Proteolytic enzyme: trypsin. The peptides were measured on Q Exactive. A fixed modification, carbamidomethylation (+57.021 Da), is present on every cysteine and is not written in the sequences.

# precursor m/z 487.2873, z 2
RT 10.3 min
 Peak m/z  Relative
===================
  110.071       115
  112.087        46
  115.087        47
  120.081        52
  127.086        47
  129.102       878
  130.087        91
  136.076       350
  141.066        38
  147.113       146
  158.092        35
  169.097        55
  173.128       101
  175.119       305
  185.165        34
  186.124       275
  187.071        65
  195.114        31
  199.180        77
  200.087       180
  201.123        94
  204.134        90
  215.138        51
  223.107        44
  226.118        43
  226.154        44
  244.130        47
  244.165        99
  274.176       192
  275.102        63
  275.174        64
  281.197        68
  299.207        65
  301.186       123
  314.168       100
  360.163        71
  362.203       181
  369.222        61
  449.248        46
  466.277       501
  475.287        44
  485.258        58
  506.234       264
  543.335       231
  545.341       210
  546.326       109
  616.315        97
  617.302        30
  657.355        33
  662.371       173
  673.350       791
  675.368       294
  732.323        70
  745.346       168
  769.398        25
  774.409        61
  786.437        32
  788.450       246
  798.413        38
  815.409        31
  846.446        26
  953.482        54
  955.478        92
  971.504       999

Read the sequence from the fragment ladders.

Taking the precursor at m/z 487.2873 with its charge of 2+, we get a neutral mass of 972.560 Da.

Take water plus a proton (19.018) as the start and read the y series from the C-terminus:
y1 147.113: +128.095 = K
y2 204.134: +57.021 = G
y3 275.174: +71.040 = A
y4 362.203: +87.029 = S
y5 475.287: +113.084 = L/I
y6 546.326: +71.039 = A
y7 675.368: +129.042 = E
y8 788.450: +113.082 = L/I
Taking the last y ion from MH+ leaves 185.12 = a gap that may be G + K (this step gives no order)

The b series goes from the N-terminus, and its starting value is a proton (1.007):
b2 186.124: +185.117 = a gap that may be G + K (this step gives no order)
b3 299.207: +113.083 = L/I

What the steps support is [gap 185.117]LEALSAGK; they leave the rest open. Read L as L or I.

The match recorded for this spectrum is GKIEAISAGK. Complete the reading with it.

- GK: calculated 185.116, observed 185.117
Calculated mass 972.560 Da; observed 972.560 Da.

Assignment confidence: 0.99
Peak assignments: y(1) (147.113), y(2) (204.134), y(3) (275.174), y(4) (362.203), y(5) (475.287), y(6) (546.326), y(7) (675.368), y(8) (788.450), b(2) (186.124), b(3) (299.207), y(1)-H2O (129.102), y(1)-NH3 (130.087), y(7)-H2O (657.355), b(2)-NH3 (169.097), b(3)-H2O (281.197)